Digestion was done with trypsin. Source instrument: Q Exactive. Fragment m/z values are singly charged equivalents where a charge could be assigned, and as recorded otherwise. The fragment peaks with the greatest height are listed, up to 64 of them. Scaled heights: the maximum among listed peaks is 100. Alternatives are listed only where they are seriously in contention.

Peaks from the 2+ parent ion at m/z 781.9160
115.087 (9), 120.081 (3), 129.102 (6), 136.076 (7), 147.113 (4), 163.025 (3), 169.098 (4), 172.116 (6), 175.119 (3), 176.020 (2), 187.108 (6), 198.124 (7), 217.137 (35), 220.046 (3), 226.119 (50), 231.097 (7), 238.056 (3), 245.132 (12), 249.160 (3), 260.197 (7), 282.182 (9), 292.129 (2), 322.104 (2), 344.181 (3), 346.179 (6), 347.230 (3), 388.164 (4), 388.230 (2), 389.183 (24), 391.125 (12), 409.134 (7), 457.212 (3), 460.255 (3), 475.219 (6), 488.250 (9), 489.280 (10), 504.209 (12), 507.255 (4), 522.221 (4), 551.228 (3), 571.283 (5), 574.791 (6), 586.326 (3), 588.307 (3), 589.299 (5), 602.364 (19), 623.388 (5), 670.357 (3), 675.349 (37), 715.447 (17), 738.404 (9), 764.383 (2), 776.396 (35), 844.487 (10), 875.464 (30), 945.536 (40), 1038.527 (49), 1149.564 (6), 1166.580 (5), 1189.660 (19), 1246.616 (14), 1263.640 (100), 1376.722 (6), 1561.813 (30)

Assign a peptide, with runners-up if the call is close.
#1 VSLPQYVTPAC(cam)SIK (99%)

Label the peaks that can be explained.
129.102 (y1-H2O), 136.076 (imm(Y)), 147.113 (y1), 169.098 (b2-H2O), 187.108 (b2), 198.124 (PQ-CO internal), 226.119 (PQ internal), 260.197 (y2), 282.182 (b3-H2O), 292.129 (QY internal), 347.230 (y3), 389.183 (PQY internal), 488.250 (PQYV internal), 507.255 (y4), 574.791 (y10-H2O++), 589.299 (PQYVT internal), 670.357 (b6-H2O), 675.349 (y6), 776.396 (y7), 875.464 (y8), 1038.527 (y9), 1149.564 (y10-NH3), 1166.580 (y10), 1246.616 (y11-NH3), 1263.640 (y11), 1376.722 (y12)